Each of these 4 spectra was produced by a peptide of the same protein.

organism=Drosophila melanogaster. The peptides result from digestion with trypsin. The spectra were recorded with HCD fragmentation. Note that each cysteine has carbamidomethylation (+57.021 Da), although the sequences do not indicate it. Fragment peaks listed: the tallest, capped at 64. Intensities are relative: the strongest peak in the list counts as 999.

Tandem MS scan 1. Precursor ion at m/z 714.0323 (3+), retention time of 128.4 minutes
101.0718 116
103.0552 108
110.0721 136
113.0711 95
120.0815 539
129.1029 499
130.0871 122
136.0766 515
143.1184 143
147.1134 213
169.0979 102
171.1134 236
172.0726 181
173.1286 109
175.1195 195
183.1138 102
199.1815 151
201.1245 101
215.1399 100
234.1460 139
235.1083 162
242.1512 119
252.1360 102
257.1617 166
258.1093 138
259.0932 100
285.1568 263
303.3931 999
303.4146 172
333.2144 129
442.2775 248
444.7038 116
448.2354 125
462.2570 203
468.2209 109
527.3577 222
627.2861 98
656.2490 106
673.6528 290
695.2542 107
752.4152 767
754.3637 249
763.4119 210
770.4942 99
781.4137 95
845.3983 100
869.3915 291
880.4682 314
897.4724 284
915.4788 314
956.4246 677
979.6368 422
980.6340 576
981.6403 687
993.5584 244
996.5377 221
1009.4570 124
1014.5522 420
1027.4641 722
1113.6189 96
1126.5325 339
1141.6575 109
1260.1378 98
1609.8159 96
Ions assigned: 147.1134 = y1; 234.1460 = y2; 333.2144 = y3; 462.2570 = y4; 754.3637 = y6; 869.3915 = y7; 956.4246 = y8; 1027.4641 = y9; 1126.5325 = y10; 915.4788 = b8; 1014.5522 = b9; 1113.6189 = b10; 129.1029 = y1-18; 130.0871 = y1-17; 1009.4570 = y9-18; 897.4724 = b8-18; 996.5377 = b9-18; 101.0718 = immonium Q; 136.0766 = immonium Y
Candidate: SKLEQELSVVASDYEEVSK
Assignment confidence: almost certain

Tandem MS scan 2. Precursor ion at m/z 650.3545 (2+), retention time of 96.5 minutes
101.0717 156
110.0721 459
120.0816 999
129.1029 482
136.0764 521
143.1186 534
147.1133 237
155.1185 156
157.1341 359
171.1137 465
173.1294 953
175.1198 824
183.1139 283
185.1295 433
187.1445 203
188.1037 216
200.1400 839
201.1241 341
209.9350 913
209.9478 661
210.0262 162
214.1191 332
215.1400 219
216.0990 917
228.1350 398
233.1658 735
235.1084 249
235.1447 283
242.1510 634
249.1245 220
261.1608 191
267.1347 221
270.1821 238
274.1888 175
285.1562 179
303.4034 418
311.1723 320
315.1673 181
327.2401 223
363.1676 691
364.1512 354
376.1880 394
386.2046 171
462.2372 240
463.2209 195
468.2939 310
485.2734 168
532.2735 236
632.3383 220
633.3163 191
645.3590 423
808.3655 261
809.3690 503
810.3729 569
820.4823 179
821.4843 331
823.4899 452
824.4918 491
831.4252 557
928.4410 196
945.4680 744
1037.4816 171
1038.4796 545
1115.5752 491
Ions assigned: 175.1198 = y1; 274.1888 = y2; 532.2735 = y4; 645.3590 = y5; 831.4252 = y7; 945.4680 = y8; 1115.5752 = y10; 185.1295 = b2; 242.1510 = b3; 386.2046 = y3-17; 928.4410 = y8-17; 157.1341 = a2; 285.1562 = GLN internal
Candidate: LAGLNGELEEVR
Assignment confidence: almost certain

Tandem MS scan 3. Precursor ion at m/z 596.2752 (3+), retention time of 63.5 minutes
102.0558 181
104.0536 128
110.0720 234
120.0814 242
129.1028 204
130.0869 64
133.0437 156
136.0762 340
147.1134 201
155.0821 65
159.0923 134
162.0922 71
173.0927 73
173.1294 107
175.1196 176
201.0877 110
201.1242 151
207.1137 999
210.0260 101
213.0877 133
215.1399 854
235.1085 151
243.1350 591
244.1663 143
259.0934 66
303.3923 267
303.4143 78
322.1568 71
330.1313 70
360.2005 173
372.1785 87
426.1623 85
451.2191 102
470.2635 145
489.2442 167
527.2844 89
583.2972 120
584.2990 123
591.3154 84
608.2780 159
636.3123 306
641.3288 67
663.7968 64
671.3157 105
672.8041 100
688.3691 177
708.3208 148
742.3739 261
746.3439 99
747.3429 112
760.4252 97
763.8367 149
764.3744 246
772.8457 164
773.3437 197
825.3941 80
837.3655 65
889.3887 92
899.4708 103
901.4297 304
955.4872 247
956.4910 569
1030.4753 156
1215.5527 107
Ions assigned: 175.1196 = y1; 360.2005 = y3; 489.2442 = y4; 636.3123 = y5; 764.3744 = y6; 901.4297 = y7; 451.2191 = y7^2; 1030.4753 = y8; 1215.5527 = y11; 608.2780 = y11^2; 672.8041 = y12^2; 708.3208 = y13^2; 772.8457 = y14^2; 837.3655 = y15^2; 243.1350 = b2; 372.1785 = b3; 747.3429 = y6-17; 663.7968 = y12-18^2; 763.8367 = y14-18^2; 215.1399 = a2; 173.0927 = EA-28 internal; 201.0877 = EA internal; 259.0934 = EE internal; 330.1313 = EEA internal; 102.0558 = immonium E; 110.0720 = immonium H; 120.0814 = immonium F; 773.3437 = y14^2 13C
Candidate: LEEAEGGAEHQFEANR
Assignment confidence: almost certain
Probable co-eluting peptide: SFGGVTNGPPEK [z=2] - 147.1134 = y1; 235.1085 = b2; 470.2635 = y4; 527.2844 = y5; 641.3288 = y6; 742.3739 = y7; 955.4872 = y10

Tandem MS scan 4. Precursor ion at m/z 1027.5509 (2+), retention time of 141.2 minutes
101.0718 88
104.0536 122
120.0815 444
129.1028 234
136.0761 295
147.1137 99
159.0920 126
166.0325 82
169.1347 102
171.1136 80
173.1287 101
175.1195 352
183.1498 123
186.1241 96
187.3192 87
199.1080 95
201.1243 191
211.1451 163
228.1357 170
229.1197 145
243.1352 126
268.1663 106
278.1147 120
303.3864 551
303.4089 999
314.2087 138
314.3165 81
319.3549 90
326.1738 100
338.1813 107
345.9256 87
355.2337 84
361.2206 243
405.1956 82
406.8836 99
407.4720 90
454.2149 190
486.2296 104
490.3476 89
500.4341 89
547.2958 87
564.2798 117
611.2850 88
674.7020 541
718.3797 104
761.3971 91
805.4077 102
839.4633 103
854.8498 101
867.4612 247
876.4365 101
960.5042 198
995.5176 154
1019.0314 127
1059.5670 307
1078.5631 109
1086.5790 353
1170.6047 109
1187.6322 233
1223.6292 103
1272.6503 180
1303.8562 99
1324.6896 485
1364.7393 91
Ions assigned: 175.1195 = y1; 361.2206 = y3; 718.3797 = y6; 960.5042 = y8; 1059.5670 = y9; 1187.6322 = y10; 1324.6896 = y11; 201.1243 = b2; 314.2087 = b3; 867.4612 = b8; 995.5176 = b9; 1223.6292 = b11; 1170.6047 = y10-17; 173.1287 = a2; 839.4633 = a8; 1019.0314 = precursor-17^2; 338.1813 = SLH internal; 101.0718 = immonium Q
Candidate: SLLESSLHQVEIELDSVR
Assignment confidence: almost certain

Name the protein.
Paramyosin, long form (Prm, P35415).

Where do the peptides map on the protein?
LEEAEGGAEHQFEANR (79-94), SLLESSLHQVEIELDSVR (256-273), LAGLNGELEEVR (608-619), SKLEQELSVVASDYEEVSK (658-676).

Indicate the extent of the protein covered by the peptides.
65 of 879 residues; coverage 7%.